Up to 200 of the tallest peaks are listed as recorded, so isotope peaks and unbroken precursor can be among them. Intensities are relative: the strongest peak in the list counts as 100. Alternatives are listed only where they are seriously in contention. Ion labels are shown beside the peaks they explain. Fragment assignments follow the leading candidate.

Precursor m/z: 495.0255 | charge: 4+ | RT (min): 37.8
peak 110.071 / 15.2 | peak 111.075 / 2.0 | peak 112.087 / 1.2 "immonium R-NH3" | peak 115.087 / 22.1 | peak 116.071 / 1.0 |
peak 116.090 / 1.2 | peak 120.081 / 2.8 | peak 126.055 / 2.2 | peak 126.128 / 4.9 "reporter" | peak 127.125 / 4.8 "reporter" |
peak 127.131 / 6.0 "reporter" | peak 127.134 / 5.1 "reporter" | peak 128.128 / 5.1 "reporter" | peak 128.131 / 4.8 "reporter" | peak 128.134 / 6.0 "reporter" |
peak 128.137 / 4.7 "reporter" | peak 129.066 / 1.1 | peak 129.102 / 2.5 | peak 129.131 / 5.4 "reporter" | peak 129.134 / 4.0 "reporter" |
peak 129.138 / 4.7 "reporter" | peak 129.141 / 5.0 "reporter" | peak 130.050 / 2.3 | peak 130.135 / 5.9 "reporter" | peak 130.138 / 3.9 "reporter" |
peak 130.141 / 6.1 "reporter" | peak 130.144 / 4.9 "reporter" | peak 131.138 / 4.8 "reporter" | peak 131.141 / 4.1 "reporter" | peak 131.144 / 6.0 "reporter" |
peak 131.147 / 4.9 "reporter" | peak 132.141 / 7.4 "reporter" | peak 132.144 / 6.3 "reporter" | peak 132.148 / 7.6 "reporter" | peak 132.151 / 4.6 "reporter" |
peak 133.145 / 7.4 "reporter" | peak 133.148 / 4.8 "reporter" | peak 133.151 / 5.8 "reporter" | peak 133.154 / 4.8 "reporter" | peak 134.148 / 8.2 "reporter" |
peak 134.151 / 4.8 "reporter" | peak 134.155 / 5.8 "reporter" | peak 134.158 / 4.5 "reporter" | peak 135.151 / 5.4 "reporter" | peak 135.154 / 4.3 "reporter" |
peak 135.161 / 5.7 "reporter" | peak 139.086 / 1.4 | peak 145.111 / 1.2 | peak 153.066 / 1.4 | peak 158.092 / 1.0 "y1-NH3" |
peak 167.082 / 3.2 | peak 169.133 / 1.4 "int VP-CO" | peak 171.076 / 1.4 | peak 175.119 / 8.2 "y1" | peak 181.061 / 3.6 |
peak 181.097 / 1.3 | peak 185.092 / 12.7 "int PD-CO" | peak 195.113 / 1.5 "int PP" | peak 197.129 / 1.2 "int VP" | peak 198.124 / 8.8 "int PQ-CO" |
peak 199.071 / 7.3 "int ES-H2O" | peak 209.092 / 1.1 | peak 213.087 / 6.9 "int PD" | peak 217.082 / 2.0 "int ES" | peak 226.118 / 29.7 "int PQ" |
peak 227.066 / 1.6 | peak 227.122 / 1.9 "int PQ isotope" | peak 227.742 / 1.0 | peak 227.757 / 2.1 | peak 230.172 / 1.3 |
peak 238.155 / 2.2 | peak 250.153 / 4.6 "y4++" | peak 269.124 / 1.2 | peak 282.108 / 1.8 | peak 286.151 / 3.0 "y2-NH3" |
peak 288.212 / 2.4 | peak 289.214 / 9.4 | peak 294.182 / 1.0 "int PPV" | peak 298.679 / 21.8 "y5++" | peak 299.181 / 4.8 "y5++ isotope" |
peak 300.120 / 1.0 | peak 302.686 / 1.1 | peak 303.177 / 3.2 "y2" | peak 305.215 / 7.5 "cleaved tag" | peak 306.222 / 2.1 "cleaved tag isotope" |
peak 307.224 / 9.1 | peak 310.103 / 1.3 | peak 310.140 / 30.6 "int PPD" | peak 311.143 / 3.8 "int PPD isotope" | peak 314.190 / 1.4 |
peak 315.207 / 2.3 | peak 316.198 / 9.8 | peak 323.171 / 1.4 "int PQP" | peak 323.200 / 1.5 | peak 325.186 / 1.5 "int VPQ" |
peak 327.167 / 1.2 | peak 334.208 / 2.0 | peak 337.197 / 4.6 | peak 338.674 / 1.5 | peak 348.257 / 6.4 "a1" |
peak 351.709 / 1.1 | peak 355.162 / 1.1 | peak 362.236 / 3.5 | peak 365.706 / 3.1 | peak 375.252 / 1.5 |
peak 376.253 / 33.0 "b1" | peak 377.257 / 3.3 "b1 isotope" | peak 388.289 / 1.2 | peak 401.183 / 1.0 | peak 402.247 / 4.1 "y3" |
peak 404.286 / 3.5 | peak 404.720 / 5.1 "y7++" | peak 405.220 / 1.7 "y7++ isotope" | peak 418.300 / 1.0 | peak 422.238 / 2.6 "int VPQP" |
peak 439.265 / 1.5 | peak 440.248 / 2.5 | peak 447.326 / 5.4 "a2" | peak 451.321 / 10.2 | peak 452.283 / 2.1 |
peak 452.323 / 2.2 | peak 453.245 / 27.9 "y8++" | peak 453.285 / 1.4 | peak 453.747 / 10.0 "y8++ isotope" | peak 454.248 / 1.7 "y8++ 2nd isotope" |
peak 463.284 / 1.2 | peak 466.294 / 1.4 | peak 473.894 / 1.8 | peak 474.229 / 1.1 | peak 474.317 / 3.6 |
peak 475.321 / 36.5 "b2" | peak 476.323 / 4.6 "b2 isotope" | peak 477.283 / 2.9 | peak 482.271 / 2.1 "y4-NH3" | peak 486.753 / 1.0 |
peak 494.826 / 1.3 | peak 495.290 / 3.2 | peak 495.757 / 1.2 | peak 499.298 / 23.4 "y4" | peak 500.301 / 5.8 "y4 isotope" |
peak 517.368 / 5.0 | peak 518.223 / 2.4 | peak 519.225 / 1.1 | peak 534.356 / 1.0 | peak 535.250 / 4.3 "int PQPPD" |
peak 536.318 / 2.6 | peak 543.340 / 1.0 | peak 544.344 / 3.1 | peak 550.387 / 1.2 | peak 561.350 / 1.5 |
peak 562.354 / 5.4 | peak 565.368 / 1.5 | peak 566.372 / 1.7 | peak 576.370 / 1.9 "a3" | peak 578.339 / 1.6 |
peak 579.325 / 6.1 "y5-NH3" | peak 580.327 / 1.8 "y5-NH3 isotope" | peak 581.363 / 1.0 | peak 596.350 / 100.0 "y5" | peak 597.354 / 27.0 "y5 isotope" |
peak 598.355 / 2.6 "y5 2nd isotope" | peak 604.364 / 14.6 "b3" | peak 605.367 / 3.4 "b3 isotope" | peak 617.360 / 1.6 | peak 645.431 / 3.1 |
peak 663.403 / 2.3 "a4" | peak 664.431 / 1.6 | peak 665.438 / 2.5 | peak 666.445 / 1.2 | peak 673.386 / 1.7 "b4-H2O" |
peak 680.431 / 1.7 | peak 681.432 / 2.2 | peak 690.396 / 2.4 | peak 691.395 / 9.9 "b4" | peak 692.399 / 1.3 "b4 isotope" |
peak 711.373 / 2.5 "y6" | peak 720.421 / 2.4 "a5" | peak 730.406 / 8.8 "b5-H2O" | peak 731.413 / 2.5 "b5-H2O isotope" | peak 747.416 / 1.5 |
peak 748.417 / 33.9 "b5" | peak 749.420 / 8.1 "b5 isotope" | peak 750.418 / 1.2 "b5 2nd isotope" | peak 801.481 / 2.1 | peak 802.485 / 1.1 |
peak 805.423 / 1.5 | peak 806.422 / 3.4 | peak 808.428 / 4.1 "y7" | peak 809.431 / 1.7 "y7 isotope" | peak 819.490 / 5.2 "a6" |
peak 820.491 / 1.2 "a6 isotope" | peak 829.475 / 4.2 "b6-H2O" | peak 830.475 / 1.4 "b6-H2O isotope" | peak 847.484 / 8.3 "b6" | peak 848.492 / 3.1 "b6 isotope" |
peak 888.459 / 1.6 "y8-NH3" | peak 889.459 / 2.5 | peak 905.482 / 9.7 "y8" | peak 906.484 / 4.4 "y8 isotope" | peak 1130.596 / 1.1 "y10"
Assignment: (tmtpro)-AVESGVPQPPDPPVQR
Conf.: confident
Molecular formula: C81[13C]7H142N22[15N]2O27
Mass error: +3.9 ppm
Explained intensity: 77%
Backbone bonds with an ion: 14 of 15
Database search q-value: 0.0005
Source protein: BRCA2 and CDKN1A-interacting protein (BCCIP, Q9P287)
Location: 9-24
Neutral mass: 1976.073 Da

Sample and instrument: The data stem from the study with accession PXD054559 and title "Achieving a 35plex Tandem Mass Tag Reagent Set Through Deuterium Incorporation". The analysed material came from Homo sapiens. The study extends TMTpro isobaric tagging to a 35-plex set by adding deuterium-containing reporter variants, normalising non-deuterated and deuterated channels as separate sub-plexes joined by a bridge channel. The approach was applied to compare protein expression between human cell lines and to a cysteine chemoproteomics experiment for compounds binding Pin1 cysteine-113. Conditions of this sample: material: cells. Proteins were subjected to digestion with trypsin. Acquired with HCD fragmentation.